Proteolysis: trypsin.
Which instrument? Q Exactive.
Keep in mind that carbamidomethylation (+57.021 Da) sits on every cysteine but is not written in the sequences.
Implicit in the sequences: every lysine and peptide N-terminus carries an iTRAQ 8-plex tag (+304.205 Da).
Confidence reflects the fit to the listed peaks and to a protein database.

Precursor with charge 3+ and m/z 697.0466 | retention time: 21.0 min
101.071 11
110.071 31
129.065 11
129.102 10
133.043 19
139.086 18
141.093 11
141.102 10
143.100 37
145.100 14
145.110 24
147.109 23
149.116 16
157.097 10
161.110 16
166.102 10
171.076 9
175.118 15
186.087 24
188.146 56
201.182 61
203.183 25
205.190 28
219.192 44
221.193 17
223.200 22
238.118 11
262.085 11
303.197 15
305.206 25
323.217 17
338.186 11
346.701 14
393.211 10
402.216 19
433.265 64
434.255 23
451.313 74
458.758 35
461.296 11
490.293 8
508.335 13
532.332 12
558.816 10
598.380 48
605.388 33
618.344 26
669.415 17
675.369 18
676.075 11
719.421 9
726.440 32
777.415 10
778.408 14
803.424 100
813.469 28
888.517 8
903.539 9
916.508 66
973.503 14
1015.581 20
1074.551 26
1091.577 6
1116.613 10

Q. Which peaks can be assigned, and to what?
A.
m/z 101.071: imm(Q)
m/z 133.043: imm(C(cam))
m/z 433.265: b1
m/z 451.313: y1
m/z 490.293: b2
m/z 598.380: y2
m/z 618.344: b3
m/z 669.415: y3
m/z 675.369: b4
m/z 726.440: y4
m/z 803.424: b5
m/z 813.469: y5
m/z 888.517: a6
m/z 916.508: b6
m/z 973.503: y6
m/z 1015.581: b7
m/z 1074.551: y7
m/z 1116.613: b8

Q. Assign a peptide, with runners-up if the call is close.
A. QGQGQLVTCSGAFK
Estimated confidence: 99%

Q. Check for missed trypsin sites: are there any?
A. None were missed.

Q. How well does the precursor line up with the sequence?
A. Expected m/z 697.0489; deviation -3.2 ppm.

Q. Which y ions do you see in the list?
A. y1, y2, y3, y4, y5, y6 and y7.